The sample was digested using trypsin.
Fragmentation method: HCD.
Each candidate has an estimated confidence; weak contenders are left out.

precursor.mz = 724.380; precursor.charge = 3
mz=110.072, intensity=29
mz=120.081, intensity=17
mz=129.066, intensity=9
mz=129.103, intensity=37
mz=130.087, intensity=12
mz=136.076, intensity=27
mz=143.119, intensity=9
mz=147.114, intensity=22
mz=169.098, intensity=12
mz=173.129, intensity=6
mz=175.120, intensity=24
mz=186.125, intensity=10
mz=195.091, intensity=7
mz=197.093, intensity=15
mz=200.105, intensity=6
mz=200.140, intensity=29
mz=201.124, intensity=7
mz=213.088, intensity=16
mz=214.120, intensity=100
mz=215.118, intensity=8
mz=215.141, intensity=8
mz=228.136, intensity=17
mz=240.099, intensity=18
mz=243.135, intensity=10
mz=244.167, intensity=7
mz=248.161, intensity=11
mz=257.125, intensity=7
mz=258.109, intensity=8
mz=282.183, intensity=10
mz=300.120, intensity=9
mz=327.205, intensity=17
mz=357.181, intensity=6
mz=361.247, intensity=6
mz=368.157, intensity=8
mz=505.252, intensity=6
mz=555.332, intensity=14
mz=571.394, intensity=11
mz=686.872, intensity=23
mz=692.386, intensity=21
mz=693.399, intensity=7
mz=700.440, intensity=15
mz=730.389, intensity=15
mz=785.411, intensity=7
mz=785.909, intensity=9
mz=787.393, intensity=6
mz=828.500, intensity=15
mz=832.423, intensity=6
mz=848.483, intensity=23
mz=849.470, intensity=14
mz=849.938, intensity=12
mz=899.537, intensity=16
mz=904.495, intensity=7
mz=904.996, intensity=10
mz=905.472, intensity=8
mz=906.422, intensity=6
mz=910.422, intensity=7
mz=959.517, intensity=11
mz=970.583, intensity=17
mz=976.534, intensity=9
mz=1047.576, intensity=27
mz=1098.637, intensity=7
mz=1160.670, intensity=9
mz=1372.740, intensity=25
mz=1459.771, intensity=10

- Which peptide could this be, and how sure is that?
  VNIEQQSPDIAQGVHGHLTK
Probability correct: 99%

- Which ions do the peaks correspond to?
  214.12: b2, 129.10: y1-H2O, 200.14: internal NI-CO, 110.07: imm. H, 1047.58: y10, 1372.74: y13, 686.87: y13²⁺, 848.48: y8, 147.11: y1, 692.39: y6, 240.10: internal EQ-H2O, 327.21: b3, 228.14: internal NI, 213.09: internal PD, 730.39: y14²⁺, 197.09: b2-NH3, 555.33: y5, 130.09: y1-NH3, 849.94: y16-NH3²⁺, 248.16: y2, 959.52: y9-NH3, 186.13: a2, 243.14: internal IE, 1459.77: y14, 976.53: y9, 785.91: y15-NH3²⁺, 300.12: internal SPD, 258.11: internal EQ, 215.14: internal LT, 785.41: y15-H2O²⁺, 257.13: internal QQ, 361.25: y3, 357.18: internal NIE, 200.11: internal AQ

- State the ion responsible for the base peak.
  The ion at m/z 214.120 is b2, corresponding to the first 2 residues (VN), charge 1+.

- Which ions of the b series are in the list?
  b2 and b3.

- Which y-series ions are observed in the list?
  y1, y2, y3, y5, y6, y8, y9, y10, y13 and y14.